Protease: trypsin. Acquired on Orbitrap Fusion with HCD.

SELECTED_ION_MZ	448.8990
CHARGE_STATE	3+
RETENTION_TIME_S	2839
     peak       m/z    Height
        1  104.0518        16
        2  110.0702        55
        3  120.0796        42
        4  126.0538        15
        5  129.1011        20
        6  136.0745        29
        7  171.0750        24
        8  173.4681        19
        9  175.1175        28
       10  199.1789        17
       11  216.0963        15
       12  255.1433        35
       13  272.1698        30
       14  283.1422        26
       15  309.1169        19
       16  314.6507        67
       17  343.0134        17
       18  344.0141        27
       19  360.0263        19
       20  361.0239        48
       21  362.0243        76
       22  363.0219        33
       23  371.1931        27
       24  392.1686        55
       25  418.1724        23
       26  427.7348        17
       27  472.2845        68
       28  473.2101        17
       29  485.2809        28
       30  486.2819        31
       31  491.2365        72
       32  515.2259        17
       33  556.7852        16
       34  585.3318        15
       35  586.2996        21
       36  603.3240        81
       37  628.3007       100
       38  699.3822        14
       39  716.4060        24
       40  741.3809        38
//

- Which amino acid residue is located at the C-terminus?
  Arginine, symbol R.

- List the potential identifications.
  QSQFLLHVGC[+57.0215]R 99%

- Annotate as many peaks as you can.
  175.1175 → y1
392.1686 → y3
491.2365 → y4
628.3007 → y5
314.6507 → y5(2+)
741.3809 → y6
371.1931 → y6(2+)
216.0963 → b2
556.7852 → y9-17(2+)
473.2101 → b4-18
586.2996 → b5-18
699.3822 → b6-18
110.0702 → immonium H
120.0796 → immonium F

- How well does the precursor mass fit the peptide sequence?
  That is an error of -1.2 ppm, since the calculated m/z is 448.8996.